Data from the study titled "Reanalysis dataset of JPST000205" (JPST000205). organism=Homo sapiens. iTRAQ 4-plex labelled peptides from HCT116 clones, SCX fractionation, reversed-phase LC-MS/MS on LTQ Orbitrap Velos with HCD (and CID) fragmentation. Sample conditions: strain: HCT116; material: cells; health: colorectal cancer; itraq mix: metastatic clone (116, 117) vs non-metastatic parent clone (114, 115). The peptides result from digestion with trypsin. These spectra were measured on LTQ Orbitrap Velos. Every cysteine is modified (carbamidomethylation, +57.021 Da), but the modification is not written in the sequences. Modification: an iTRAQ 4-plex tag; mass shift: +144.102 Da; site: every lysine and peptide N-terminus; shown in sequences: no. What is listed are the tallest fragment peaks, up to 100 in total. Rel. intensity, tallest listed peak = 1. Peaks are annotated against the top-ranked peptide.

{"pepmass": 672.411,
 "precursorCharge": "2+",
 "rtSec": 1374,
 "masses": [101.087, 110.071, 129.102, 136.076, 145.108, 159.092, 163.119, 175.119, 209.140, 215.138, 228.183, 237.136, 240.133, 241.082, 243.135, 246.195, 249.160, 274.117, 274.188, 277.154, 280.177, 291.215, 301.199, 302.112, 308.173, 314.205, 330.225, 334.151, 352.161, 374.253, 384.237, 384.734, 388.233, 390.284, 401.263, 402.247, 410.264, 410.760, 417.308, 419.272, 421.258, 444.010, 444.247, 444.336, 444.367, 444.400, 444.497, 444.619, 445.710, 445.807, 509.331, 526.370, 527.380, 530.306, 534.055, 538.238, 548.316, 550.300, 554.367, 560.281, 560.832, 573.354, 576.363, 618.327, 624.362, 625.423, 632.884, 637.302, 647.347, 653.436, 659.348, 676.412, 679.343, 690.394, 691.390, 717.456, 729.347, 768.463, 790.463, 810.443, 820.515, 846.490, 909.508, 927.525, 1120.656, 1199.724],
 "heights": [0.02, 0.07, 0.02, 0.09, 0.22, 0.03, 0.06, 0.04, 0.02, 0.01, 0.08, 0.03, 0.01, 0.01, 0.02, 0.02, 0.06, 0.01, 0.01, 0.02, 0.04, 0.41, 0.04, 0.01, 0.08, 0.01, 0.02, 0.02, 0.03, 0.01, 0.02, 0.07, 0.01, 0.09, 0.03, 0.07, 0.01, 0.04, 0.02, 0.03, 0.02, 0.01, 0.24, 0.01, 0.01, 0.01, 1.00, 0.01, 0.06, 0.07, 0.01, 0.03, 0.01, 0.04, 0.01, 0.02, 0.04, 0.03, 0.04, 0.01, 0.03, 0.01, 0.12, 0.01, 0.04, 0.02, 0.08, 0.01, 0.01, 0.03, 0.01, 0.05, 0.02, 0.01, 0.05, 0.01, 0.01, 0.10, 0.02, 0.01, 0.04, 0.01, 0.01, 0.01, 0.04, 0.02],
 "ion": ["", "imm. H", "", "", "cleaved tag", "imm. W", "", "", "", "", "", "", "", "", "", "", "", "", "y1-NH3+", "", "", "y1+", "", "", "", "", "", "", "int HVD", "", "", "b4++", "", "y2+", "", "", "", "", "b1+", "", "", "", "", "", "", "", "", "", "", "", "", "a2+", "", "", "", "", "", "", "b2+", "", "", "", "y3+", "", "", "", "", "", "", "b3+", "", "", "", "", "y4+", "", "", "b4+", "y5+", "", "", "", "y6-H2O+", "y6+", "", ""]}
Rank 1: KHVDWVK, probability 99%
PTMs: only the fixed ones
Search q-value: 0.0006
From protein: Adenylyl cyclase-associated protein 1 (CAP1, Q01518)
Observed mass: 1342.807 Da
Order taken from the database: none